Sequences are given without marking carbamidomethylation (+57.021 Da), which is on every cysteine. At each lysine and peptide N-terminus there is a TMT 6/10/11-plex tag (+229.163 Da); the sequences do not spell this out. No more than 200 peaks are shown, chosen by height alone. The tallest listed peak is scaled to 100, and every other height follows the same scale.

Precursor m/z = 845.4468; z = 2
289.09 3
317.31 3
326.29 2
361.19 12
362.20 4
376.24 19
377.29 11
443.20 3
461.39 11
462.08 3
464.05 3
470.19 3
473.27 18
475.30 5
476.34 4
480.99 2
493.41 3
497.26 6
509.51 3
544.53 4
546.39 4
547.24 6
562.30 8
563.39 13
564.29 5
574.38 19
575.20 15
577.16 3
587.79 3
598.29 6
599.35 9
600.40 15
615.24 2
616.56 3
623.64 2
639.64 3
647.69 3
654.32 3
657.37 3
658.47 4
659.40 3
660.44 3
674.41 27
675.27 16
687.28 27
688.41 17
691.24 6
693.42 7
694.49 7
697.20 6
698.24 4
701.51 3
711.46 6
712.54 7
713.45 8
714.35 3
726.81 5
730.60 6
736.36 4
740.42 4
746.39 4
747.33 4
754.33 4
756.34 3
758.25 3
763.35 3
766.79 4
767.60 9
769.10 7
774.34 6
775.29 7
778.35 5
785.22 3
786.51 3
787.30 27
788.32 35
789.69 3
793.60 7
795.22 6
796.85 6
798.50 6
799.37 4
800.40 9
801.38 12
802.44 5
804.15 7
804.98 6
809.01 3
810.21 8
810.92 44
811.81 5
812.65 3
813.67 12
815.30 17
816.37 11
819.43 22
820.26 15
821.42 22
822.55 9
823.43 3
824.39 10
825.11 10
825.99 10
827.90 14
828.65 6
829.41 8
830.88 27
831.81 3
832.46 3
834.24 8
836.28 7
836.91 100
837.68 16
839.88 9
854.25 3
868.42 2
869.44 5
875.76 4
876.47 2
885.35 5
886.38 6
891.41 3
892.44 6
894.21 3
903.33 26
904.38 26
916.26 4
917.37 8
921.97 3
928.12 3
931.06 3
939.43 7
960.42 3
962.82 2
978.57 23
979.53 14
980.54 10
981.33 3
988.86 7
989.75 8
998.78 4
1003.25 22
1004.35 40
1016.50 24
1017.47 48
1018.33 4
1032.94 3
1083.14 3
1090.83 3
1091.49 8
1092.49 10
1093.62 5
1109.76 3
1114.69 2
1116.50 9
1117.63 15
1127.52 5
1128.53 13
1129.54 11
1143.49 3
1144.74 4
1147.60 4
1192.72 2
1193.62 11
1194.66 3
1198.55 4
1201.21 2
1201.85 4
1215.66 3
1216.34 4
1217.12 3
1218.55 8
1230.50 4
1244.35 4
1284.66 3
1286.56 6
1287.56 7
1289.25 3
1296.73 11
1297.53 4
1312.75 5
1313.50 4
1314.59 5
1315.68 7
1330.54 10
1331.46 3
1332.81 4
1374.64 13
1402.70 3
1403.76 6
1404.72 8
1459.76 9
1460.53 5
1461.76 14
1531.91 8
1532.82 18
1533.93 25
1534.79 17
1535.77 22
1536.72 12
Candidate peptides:
1. SSGLISELPSEEGR: 0.99
PTMs: only the fixed ones
Chemical formula: C68[13C]4H121N18[15N]O27
Precursor error: +0.4 ppm
Bond coverage: 9 of 13
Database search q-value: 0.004
Protein: F-actin-uncapping protein LRRC16A (Carmil1, Q6EDY6)
Position in protein: 971-984
Protein's organism: Mus musculus
Observed mass: 1688.879 Da
Annotated peaks:
361.19 y3 +EGR
577.16 y5 +SE
674.41 y6 +P
787.30 y7 +L
916.26 y8 +E
1003.25 y9 +S
1116.50 y10 +I
1286.56 y12 +GL
461.39 b3 +SSG
574.38 b4 +L
687.28 b5 +I
774.34 b6 +S
903.33 b7 +E
1016.50 b8 +L
443.20 b3-H2O
756.34 b6-H2O
289.09 a1
376.24 a2
746.39 a6
362.20 y3 iso1

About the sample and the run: The analysed material came from Mus musculus. The protease here was trypsin. Fragmentation = CID. Expect fragment mass errors of up to 0.5 m/z.